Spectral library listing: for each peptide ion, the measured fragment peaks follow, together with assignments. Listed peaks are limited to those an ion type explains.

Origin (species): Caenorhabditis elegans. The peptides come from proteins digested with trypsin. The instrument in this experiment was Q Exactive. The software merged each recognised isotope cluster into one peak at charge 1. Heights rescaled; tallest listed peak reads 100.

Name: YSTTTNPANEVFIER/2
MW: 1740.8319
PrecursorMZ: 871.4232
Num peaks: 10
175.118 6 y1+
251.102 3 b2+
304.161 6 y2+
417.246 5 y3+
435.189 3 b4-H2O+
564.314 4 y4+
658.319 4 int PANEVF
1074.557 100 y9+
1188.591 21 y10+
1289.658 8 y11+
Conf.: firm

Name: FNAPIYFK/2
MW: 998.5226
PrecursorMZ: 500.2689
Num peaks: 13
147.112 39 y1+
183.149 24 int PI-CO
211.144 25 int PI
234.123 15 a2+
245.092 39 b2-NH3+
262.118 100 b2+
294.179 15 y2+
374.208 10 int PIY
457.244 63 y3+
570.335 15 y4+
667.385 85 y5+
738.420 58 y6+
852.460 19 y7+
Conf.: firm

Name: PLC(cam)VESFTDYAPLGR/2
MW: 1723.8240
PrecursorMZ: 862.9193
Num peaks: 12
183.149 95 a2+
211.143 44 b2+
371.174 96 b3+
442.278 27 y4+
599.284 21 b5+
676.379 35 y6+
892.453 48 y8+
1126.556 84 y10+
1255.597 100 y11+
1354.661 24 y12+
1514.694 25 y13+
1515.685 37 y13+ iso1
Conf.: firm